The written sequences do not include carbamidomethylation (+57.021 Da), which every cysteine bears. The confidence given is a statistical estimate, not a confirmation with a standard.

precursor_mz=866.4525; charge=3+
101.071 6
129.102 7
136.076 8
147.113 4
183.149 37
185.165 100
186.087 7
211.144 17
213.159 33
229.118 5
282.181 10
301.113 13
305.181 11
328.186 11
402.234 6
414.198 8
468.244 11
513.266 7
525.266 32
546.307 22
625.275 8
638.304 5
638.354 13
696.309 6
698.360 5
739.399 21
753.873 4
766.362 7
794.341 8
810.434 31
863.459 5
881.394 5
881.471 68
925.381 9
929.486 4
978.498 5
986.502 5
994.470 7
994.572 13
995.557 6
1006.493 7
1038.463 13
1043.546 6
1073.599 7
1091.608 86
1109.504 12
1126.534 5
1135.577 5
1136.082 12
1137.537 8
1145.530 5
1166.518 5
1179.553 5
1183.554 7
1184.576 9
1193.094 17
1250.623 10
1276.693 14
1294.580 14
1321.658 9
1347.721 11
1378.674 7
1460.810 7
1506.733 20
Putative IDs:
1. VIDGQLDGAHMLAGQPIAATIGYGTK (prob. 50%)
2. VIDGQLDGAHMLAGQPLAATIGYGTK (prob. 50%)
Neutral mass: 2596.336 Da
Annotated peaks (best match):
- 101.071: Imm-Q
- 129.102: y1-H2O
- 136.076: Imm-Y
- 147.113: y1
- 183.149: int(PI-CO)
- 185.165: a2
- 186.087: int(GQ)
- 211.144: int(PI)
- 213.159: b2
- 229.118: int(ID)
- 282.181: int(PIA)
- 301.113: int(DGQ)
- 305.181: y3
- 328.186: b3
- 414.198: int(IDGQ)
- 468.244: y4
- 513.266: b5
- 525.266: y5
- 546.307: y11 2+
- 638.354: y6
- 739.399: y7
- 753.873: b15 2+
- 810.434: y8
- 863.459: y9-H2O
- 881.471: y9
- 978.498: a10
- 986.502: y20 2+
- 1006.493: b10
- 1073.599: y11-H2O
- 1091.608: y11
- 1135.577: y23 2+
- 1136.082: y23 2+ isotope
- 1137.537: b11
- 1184.576: y24-NH3 2+
- 1193.094: y24 2+
- 1250.623: b12
- 1276.693: y13
- 1321.658: b13
- 1347.721: y14
- 1378.674: b14
- 1460.810: y15
- 1506.733: b15

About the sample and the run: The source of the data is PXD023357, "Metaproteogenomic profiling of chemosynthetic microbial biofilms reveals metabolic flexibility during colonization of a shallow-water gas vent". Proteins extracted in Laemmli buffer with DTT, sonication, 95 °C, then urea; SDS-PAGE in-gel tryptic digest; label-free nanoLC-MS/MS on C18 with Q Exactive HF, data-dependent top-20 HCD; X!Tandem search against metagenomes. The sample: organism: microbial mat metagenome (Epsilon- and Gammaproteobacteria); material: filamentous microbial biofilm; setting: shallow-water marine gas vent, about 3 m depth; extract: total protein, Laemmli buffer and urea, in-gel trypsin digest; method: label-free nanoLC-MS/MS, C18, Q Exactive HF, data-dependent acquisition. The protease used was trypsin.